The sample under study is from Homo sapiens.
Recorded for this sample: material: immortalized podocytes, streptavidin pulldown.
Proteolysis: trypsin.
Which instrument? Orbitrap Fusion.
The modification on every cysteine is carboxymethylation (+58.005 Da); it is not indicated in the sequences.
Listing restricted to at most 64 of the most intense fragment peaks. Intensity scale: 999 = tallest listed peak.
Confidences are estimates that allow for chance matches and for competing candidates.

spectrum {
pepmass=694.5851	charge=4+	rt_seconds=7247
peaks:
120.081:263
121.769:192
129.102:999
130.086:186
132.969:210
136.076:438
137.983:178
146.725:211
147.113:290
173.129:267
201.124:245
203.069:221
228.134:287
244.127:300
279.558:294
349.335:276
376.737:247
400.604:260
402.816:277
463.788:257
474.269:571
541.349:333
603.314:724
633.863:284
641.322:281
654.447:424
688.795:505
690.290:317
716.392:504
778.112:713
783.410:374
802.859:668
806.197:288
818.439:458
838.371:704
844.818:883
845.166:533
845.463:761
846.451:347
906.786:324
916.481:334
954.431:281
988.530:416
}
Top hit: [+27.9949]-NKSEDSTKDDIDLDALAAEIEGAGAAK
ID confidence: doubtful
Neutral mass: 2774.311 Da
Fragment matches:
129.102 y1-H2O
130.086 y1-NH3
136.076 b2^2+
147.113 y1
201.124 y2-NH3
474.269 y6
603.314 y7
688.795 b12^2+
716.392 y8
802.859 b14^2+
838.371 b15^2+
916.481 y10